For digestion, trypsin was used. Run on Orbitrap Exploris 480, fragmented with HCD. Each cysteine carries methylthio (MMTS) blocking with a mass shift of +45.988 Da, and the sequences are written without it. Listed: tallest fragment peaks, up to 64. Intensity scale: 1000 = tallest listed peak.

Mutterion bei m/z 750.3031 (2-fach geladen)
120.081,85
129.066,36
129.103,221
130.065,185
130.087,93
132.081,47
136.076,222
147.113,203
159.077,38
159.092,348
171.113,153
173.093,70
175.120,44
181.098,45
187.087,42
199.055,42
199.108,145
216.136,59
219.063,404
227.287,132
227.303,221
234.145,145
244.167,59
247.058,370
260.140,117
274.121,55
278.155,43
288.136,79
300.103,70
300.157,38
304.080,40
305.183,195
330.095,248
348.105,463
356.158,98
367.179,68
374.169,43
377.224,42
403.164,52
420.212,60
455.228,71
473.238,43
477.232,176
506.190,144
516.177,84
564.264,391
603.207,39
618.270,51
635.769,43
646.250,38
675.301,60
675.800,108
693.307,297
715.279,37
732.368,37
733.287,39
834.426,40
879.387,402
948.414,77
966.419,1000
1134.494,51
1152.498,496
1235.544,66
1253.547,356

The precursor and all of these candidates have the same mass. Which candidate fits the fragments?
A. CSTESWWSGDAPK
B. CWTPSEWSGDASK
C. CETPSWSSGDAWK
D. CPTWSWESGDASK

Answer: D
Ion matches (b and y): 3 for A, 9 for B, 2 for C and 14 for D.

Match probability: 99%
Annotated peaks: 147.11 = y1, 234.15 = y2, 305.18 = y3, 420.21 = y4, 477.23 = y5, 564.26 = y6, 693.31 = y7, 879.39 = y8, 966.42 = y9, 1152.50 = y10, 1253.55 = y11, 675.80 = y12^2+, 247.06 = b2, 348.11 = b3, 129.10 = y1-H2O, 130.09 = y1-NH3, 216.14 = y2-H2O, 274.12 = y6-NH3^2+, 675.30 = y7-H2O, 948.41 = y9-H2O, 1134.49 = y10-H2O, 1235.54 = y11-H2O, 618.27 = y11-H2O^2+, 330.10 = b3-H2O, 516.18 = b4-H2O, 603.21 = b5-H2O, 219.06 = a2, 159.08 = internal AS, 171.11 = internal PT-CO, 181.10 = internal PT-H2O, 199.11 = internal PT, 260.14 = internal TW-CO, 288.14 = internal TW, 403.16 = internal SWE, 159.09 = imm(W)